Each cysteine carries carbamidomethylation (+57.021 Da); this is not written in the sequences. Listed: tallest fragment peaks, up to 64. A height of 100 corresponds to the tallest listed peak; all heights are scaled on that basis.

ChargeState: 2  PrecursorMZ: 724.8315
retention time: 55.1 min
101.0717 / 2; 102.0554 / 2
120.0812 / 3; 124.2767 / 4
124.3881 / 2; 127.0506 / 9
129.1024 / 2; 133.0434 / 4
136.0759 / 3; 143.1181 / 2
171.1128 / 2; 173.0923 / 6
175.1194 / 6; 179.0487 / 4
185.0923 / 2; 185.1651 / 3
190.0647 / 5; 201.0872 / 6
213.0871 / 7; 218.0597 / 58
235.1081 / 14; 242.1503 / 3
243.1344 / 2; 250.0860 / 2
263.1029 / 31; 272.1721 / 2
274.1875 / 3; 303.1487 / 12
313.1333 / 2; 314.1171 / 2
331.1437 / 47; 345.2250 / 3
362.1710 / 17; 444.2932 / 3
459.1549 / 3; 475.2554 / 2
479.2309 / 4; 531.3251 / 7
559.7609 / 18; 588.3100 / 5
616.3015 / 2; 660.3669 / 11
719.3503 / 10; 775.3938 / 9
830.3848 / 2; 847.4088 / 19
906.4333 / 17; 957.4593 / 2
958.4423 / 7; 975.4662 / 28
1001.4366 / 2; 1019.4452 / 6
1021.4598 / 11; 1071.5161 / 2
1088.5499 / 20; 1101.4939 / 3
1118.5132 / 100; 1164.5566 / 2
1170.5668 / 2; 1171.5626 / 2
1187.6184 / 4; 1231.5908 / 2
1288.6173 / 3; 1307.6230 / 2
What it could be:
1. CGLPDMDESGLRV (secure)
Modifications: only the fixed ones
Elemental formula: C58H97N17O22S2
Share of listed intensity explained: 58%
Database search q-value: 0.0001
Order taken from the database: G10-L11, R12-V13
Assigned peaks:
1118.51: y10
218.06: b2
331.14: b3
559.76: y10²⁺
906.43: y8
303.15: a3
1021.46: y9
660.37: y6
775.39: y7
531.33: y5
213.09: internal PD
190.06: a2
133.04: a1
274.19: y2
459.15: internal PDMD
1101.49: y10-NH3
1288.62: y12
444.29: y4
1231.59: y11
102.06: immonium E
185.09: internal PD-CO
313.13: b3-H2O
143.12: internal GL-CO
616.30: y11²⁺
171.11: internal GL

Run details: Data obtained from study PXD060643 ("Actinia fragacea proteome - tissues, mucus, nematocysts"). Species: Actinia fragacea. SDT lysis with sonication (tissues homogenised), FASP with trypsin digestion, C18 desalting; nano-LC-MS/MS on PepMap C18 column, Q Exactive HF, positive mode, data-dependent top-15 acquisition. Experimental condition: extract: SDT buffer protein extract, trypsin digest. Enzyme: trypsin. The instrument was Q Exactive HF, and the fragmentation method was HCD.